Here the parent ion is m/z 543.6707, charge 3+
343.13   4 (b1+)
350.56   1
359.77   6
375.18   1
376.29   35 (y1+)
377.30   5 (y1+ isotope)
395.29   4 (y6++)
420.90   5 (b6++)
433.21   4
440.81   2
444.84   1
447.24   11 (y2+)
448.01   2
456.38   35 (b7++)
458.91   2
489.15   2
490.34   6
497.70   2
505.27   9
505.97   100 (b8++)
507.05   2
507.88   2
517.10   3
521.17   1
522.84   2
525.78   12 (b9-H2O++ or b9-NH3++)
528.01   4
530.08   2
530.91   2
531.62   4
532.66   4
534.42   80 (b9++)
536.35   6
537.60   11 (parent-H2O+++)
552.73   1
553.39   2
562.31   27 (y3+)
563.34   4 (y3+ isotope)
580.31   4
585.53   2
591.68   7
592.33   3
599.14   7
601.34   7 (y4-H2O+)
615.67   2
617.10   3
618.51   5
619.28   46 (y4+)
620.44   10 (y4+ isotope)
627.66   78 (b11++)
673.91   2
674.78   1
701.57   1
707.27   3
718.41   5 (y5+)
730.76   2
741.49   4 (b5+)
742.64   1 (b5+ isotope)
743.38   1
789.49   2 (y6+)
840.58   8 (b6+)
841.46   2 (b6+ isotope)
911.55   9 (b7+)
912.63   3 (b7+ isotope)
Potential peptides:
1. [TMT6plex]-LSTPLVAVGN[Deamidated]AK[TMT6plex] (prob. 98%)
Explained intensity: 82%
Backbone bonds with an ion: 8 of 11
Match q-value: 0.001
Organism: Mus musculus

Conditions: The study covers Homo sapiens and Mus musculus. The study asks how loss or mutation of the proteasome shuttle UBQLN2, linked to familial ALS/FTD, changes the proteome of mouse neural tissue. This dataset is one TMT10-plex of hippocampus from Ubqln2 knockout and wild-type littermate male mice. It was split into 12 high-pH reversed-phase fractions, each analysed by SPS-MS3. Experimental condition: material: hippocampus; tmt channels: Ubqln2 knockout and wild type littermates mixed; method: TMT10-plex SPS-MS3, Orbitrap Fusion; fraction: 2. The proteins had been digested by trypsin. Fragmentation technique: CID. Fragment tolerance: 0.5 m/z.